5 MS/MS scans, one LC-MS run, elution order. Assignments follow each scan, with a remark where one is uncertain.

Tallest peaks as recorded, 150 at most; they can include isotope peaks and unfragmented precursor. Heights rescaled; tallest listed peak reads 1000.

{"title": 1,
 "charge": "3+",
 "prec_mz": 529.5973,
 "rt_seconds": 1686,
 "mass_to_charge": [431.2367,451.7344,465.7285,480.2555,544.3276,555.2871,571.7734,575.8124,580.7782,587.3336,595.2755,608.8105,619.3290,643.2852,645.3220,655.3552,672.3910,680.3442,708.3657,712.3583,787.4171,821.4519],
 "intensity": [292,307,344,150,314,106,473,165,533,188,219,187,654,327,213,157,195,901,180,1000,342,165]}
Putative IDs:
1. YGESGSK[Carbamidomethyl]LIDM[Oxidation]SVK [0.70]
2. something else [0.30]
Measured neutral mass: 1585.770 Da
Matched peaks: y13^2 = 712.36 | y11^2 = 619.33 | y5 = 595.28 | y11-CH4SO^2 = 587.33 | y6 = 708.37 | y10^2 = 575.81 | y7 = 821.45 | y4 = 480.26

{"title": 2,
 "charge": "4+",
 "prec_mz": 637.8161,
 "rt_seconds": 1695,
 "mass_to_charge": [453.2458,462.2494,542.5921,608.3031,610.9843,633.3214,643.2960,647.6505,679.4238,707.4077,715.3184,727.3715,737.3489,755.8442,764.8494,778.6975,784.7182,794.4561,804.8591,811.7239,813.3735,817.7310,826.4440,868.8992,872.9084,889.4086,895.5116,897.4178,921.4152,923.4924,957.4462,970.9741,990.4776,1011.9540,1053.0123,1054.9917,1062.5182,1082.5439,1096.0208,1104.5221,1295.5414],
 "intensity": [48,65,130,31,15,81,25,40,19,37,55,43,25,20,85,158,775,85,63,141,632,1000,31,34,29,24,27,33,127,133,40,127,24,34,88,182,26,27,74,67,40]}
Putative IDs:
1. PVSRPVASEPVDREYEEYNSPK [0.90]
Formula: C111H170N30O39
Precursor mass error: +4.4 ppm
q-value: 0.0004
Measured neutral mass: 2547.235 Da
Matched peaks: y21^3 = 817.73 | y20^3 = 784.72 | y13^2 = 813.37 | y18^2 = 1054.99 | b9 = 923.49 | y13^3 = 542.59 | b17^2 = 970.97 | y15^2 = 921.42 | y12^2 = 764.85 | b8 = 794.46 | precursor-H2O^4 = 633.32 | b9^2 = 462.25 | y13-NH3^2 = 804.86 | y11^2 = 715.32 | b9-H2O^2 = 453.25 | b17^3 = 647.65 | b7 = 707.41 | y14-H2O^2 = 868.90 | y5 = 608.30 | y6 = 737.35 | y12-H2O^2 = 755.84 | a7 = 679.42

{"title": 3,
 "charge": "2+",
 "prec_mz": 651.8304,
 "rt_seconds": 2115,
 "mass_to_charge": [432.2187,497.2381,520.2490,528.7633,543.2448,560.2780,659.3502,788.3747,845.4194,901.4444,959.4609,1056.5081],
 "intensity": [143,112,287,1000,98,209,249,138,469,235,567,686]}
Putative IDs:
1. VFPNGEVQYLH [0.99]
Formula: C61H87N15O17
Precursor mass error: +4.5 ppm
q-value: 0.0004
Measured neutral mass: 1301.646 Da
Termini: one end was not made by the enzyme
Matched peaks: y9^2 = 528.76 | y9 = 1056.51 | y8 = 959.46 | y7 = 845.42 | y9-NH3^2 = 520.25 | y5 = 659.35 | y4 = 560.28 | y3 = 432.22 | PNGEV internal = 497.24 | y4-NH3 = 543.24

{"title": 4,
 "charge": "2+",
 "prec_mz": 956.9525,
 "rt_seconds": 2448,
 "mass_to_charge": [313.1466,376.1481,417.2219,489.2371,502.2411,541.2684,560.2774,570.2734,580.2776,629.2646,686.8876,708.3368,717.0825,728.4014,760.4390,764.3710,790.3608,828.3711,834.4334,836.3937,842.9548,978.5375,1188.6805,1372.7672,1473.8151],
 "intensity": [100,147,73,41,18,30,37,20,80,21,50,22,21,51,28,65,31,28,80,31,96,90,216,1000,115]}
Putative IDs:
1. M[Oxidation]VEIAGFAQNQQYGLGGN [0.90]
Formula: C82H125N23O28S
Precursor mass error: +6.2 ppm
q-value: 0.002
Organism: Arabidopsis thaliana
Measured neutral mass: 1911.890 Da
Termini: one end was not made by the enzyme
Matched peaks: b3 = 376.15 | y6 = 580.28 | b7 = 764.37 | b4 = 489.24 | b5 = 560.28 | y8 = 836.39 | y7 = 708.34

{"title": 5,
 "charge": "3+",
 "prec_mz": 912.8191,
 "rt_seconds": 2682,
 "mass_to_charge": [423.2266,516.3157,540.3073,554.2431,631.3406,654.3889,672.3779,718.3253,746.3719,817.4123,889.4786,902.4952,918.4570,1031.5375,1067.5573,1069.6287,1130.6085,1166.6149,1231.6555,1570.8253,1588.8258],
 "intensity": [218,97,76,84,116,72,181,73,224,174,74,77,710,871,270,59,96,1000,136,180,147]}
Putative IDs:
1. TYFTKPESIVPLETVLTADDDIIR [0.90]
Formula: C124H198N28O41
Precursor mass error: +3.1 ppm
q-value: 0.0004
Measured neutral mass: 2735.435 Da
Termini: one end was not made by the enzyme
Matched peaks: b10 = 1166.61 | y9 = 1031.54 | y8 = 918.46 | b9 = 1067.56 | y6 = 746.37 | y14 = 1570.83 | y7 = 817.41 | b14-H2O = 1588.83 | y11 = 1231.66 | y5 = 631.34 | y4 = 516.32 | y10 = 1130.61 | PLETV internal = 540.31

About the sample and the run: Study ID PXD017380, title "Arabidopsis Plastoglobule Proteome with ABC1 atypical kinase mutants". Sampled organism(s): Arabidopsis thaliana. Sample details: strain: Col-0; time: 2.5 weeks growth; medium: soil, 16 hour photoperiod. The digesting enzyme was trypsin. Instrument for these spectra: Q Exactive.